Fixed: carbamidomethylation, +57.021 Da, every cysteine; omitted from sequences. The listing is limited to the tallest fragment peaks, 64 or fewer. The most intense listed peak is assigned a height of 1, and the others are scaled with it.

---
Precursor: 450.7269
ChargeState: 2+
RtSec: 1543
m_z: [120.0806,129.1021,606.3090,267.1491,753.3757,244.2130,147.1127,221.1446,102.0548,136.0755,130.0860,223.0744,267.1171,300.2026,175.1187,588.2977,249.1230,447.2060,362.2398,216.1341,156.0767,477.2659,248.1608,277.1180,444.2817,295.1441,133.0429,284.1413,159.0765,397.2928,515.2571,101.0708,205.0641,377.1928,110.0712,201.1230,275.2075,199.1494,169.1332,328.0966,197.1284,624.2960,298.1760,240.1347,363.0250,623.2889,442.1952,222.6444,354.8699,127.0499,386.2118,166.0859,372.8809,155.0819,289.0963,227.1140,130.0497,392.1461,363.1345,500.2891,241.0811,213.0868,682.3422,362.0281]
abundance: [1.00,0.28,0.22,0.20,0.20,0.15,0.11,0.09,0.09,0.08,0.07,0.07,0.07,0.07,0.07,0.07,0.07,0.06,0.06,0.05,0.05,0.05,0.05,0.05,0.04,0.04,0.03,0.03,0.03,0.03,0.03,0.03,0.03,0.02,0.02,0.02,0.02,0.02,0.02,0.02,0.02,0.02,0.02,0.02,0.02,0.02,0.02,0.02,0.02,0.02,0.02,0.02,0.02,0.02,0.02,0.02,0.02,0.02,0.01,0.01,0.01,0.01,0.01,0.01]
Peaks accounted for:
147.1127 → y1 +K
275.2075 → y2 +K
362.2398 → y3 +S
477.2659 → y4 +D
606.3090 → y5 +E
753.3757 → y6 +F
377.1928 → y6(2+)
295.1441 → b2 +FF
129.1021 → y1-H2O
130.0860 → y1-NH3
588.2977 → y5-H2O
267.1491 → a2
216.1341 → internal SK
249.1230 → internal FE-CO
277.1180 → internal FE
392.1461 → internal FED
102.0548 → imm(E)
120.0806 → imm(F)
Proposed sequence: FFEDSKK
Est. probability: 99%
Molecular formula: C42H61N9O13
Theoretical neutral mass: 899.4389 Da
Precursor error: +0.4 ppm
Matched intensity: 64%
Bond coverage: 6 of 6
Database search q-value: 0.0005
Species: Entamoeba histolytica

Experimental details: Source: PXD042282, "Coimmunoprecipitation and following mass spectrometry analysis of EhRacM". The origin of the sample is Entamoeba histolytica HM-1:IMSS. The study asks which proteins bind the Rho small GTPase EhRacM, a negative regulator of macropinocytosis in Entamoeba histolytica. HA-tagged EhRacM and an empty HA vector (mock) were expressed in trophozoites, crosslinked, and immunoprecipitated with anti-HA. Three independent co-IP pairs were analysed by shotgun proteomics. Conditions of this sample: strain: HM-1:IMSS; material: trophozoites; genotype: HA-EhRacM overexpression; treatment: DSP crosslinking; medium: BIS medium; extract: anti-HA co-immunoprecipitation eluate. Proteolysis: trypsin. Instrument | Orbitrap Fusion Lumos.